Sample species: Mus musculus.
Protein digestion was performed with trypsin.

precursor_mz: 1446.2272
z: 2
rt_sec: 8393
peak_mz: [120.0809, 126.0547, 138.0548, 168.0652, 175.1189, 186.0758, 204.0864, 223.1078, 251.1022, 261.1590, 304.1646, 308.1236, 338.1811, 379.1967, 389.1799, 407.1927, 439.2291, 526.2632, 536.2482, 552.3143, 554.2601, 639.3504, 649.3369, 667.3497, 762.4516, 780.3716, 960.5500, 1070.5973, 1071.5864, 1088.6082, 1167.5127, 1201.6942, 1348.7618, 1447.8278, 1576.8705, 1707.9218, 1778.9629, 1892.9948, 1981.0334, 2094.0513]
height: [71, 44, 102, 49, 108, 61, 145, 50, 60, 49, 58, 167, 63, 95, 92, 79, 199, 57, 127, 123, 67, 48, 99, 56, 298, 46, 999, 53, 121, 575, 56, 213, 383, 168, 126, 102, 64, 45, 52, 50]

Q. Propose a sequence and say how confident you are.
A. SYGVFLMNSNAMEVFIQPTPIITYR
Est. probability: 99%
Other contenders: none close

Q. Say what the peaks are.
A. 120.08 (Imm-F) | 175.12 (y1) | 223.11 (a2) | 251.10 (b2) | 261.16 (FL internal) | 304.16 (GVF internal) | 308.12 (b3) | 338.18 (y2) | 379.20 (a4) | 389.18 (b4-18) | 407.19 (b4) | 439.23 (y3) | 526.26 (a5) | 536.25 (b5-18) | 552.31 (y4) | 554.26 (b5) | 639.35 (a6) | 649.34 (b6-18) | 667.35 (b6) | 762.45 (y6) | 780.37 (b7-18) | 960.55 (y8) | 1070.60 (y9-18) | 1071.59 (y9-17) | 1088.61 (y9) | 1167.51 (b11-17) | 1201.69 (y10) | 1348.76 (y11) | 1447.83 (y12) | 1576.87 (y13) | 1707.92 (y14) | 1778.96 (y15) | 1892.99 (y16) | 2094.05 (y18)

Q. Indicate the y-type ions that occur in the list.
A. y1, y2, y3, y4, y6, y8, y9, y10, y11, y12, y13, y14, y15, y16 and y18.

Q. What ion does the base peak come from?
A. m/z 960.5500 is y8: the last 8 residues (PTPIITYR), charge 1+.

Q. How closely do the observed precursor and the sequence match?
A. The calculated m/z equals 1446.2272; accordingly, the error equals 0.0 ppm.

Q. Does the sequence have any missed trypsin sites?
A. No missed sites.